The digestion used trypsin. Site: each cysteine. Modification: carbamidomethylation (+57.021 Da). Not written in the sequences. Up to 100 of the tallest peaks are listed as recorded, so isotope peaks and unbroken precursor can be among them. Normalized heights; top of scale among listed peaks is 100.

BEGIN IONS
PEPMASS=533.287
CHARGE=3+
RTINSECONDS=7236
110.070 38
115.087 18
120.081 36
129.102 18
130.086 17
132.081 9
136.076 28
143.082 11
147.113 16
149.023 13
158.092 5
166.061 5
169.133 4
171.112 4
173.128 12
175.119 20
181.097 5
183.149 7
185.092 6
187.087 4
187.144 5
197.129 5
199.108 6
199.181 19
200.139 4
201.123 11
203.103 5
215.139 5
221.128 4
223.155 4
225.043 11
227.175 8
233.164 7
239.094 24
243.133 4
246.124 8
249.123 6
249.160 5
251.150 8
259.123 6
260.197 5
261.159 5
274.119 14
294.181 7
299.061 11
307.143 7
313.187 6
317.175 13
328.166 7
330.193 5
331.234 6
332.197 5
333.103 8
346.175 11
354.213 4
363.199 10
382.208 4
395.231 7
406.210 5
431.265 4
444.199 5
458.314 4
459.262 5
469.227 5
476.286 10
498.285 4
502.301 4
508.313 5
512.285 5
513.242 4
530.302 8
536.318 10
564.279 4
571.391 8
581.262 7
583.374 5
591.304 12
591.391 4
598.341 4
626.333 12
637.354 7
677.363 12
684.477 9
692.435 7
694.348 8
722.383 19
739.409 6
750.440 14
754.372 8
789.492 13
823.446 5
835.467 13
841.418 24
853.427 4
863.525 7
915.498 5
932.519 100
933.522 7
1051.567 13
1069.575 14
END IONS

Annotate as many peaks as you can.
y1 +R (175.119), y4 +TFI (536.318), y6 +GE (722.383), y7 +L (835.467), y8 +P (932.519), y9 +H (1069.575), b2 +AA (143.082), y1-NH3 (158.092), y9-H2O (1051.567), a2 (115.087), immonium H (110.070), immonium F (120.081), y8 M+1 (933.522)

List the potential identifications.
AASWIHPLGETFIR [99%]
Further peaks fit a co-eluting peptide: KYNISAMPTFIAIK [z=3] - y1 (147.113), y2 (260.197), y3 (331.234), b3 (406.210), b6 (677.363), y6 (692.435)